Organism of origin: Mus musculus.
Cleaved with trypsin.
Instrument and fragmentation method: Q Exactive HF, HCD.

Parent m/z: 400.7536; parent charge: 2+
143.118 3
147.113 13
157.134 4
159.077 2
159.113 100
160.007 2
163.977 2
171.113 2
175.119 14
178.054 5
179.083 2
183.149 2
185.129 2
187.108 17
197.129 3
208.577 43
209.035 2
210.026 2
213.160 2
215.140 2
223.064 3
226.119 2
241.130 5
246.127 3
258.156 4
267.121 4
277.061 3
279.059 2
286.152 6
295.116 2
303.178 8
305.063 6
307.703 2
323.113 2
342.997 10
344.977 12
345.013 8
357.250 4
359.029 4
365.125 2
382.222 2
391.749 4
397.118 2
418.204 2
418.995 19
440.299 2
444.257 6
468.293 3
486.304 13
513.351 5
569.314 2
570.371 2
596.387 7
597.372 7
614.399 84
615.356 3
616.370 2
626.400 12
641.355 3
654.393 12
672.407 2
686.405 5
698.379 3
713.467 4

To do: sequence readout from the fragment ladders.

Precursor m/z 400.7536 at 2+ works out to 799.493 Da neutral mass.

y ladder, starting at 19.018 for water plus a proton, read from the C-terminus:
y1 147.113: +128.095 = K
y3 357.250: +210.137 = a gap consistent with L/I + P
y4 513.351: +156.101 = R
y5 614.399: +101.048 = T
y6 713.467: +99.068 = V
Last y -> MH+ (whole peptide): 87.03 = S

b ladder as read from the N-terminus, with a proton (1.007) as the base:
b2 187.108: +186.101 = a gap consistent with S + V
b4 444.257: +257.149 = a gap consistent with E + K, or R + T
b6 654.393: +210.136 = a gap consistent with L/I + P
Remaining mass between the last b ion and MH+ - H2O: 128.10 = K

So far the sequence reads SVTR(210.136 Da)K, with masses in place of the unread parts.

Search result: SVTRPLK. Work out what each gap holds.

Gap 210.136 -> PL (210.137)
Whole peptide: calculated 799.492 Da, measured 799.493.

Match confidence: 95%
Ion assignments:
m/z 159.113: a2
m/z 614.399: y5
m/z 187.108: b2
m/z 147.113: y1
m/z 654.393: b6
m/z 626.400: a6
m/z 596.387: y5-H2O
m/z 597.372: y5-NH3
m/z 444.257: b4
m/z 513.351: y4
m/z 391.749: p-H2O++
m/z 713.467: y6
m/z 357.250: y3
m/z 258.156: int TR
m/z 468.293: int TRPL
m/z 307.703: y5++